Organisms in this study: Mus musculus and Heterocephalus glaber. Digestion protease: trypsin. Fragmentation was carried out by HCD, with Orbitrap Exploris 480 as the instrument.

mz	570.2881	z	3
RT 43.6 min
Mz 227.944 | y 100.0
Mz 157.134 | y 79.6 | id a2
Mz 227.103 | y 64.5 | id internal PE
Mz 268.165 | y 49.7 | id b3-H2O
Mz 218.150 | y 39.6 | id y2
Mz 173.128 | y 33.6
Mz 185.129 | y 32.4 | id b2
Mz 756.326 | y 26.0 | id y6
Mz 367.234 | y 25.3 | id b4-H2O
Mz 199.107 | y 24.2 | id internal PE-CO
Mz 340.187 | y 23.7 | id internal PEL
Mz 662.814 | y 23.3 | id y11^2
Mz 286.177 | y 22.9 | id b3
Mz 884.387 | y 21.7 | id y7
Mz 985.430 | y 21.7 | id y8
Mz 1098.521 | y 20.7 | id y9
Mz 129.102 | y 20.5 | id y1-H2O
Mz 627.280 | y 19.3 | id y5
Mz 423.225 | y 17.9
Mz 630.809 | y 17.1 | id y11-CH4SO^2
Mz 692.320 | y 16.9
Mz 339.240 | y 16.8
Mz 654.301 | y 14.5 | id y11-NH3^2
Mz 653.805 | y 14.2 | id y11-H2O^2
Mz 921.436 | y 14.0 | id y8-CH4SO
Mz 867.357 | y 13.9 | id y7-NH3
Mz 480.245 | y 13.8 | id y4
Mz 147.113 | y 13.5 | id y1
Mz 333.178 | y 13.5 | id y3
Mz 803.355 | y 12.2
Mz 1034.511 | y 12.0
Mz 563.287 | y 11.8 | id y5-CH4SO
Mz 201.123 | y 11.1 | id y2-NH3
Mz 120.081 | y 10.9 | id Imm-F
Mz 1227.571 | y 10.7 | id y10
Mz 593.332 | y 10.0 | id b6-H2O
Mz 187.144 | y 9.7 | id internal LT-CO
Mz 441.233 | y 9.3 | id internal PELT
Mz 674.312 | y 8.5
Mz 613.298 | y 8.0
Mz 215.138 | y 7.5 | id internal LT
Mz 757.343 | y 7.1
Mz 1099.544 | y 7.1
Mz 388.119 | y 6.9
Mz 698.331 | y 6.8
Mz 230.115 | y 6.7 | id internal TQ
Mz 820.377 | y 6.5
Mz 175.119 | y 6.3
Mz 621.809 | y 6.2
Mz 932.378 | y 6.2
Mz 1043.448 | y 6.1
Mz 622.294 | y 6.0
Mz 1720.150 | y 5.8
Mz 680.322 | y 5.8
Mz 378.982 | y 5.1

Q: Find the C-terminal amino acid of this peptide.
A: K, that is, lysine.

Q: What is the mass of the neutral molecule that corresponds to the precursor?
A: 1707.842 Da, calculated as (m/z − 1.00728) × 3.

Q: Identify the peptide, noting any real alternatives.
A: ALTVPELTQQ[Deamidated]M[Oxidation]FDAK (98%)

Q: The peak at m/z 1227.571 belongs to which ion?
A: At m/z 1227.571 the ion is y10, which denotes the last 10 residues (ELTQQMFDAK), charge 1+.